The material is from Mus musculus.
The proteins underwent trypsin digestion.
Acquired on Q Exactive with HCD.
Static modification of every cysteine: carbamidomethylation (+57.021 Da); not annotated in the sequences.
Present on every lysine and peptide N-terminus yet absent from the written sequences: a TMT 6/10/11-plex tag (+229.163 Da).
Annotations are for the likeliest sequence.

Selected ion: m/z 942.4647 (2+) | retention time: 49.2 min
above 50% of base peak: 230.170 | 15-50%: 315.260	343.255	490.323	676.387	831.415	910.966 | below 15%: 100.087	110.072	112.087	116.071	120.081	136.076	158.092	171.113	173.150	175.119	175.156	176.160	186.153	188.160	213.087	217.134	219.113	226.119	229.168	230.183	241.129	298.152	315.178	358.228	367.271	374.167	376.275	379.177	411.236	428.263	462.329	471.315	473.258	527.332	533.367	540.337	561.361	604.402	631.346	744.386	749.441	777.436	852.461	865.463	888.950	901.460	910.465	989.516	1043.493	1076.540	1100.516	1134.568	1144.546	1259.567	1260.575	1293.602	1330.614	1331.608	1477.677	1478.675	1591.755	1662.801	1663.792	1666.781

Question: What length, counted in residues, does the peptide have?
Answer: 15 residues in total.

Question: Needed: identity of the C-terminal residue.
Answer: Arginine, i.e. R.

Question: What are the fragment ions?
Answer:
112.087: Imm-R-NH3
120.081: Imm-F
158.092: y1-NH3
175.119: y1
230.170: whole tag
315.178: y3-CH4SO
315.260: a1
343.255: b1
379.177: y3
428.263: y4-CH4SO
462.329: a2
490.323: b2
527.332: y5-CH4SO
533.367: a3
561.361: b3
676.387: b4
744.386: y7-CH4SO
749.441: a5
777.436: b5
831.415: y8-CH4SO
910.465: prec-CH4SO(2+)
910.966: prec-CH4SO(2+) M+1
989.516: b7
1043.493: y10-CH4SO
1076.540: b8
1144.546: y11-CH4SO
1259.567: y12-CH4SO
1293.602: b10
1330.614: y13-CH4SO
1331.608: y13-CH4SO M+1
1477.677: y14-CH4SO
1478.675: y14-CH4SO M+1

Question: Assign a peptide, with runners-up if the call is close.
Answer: IFAN[+0.9840]TPDSGCVLGM[+15.9949]R
ID confidence: 0.99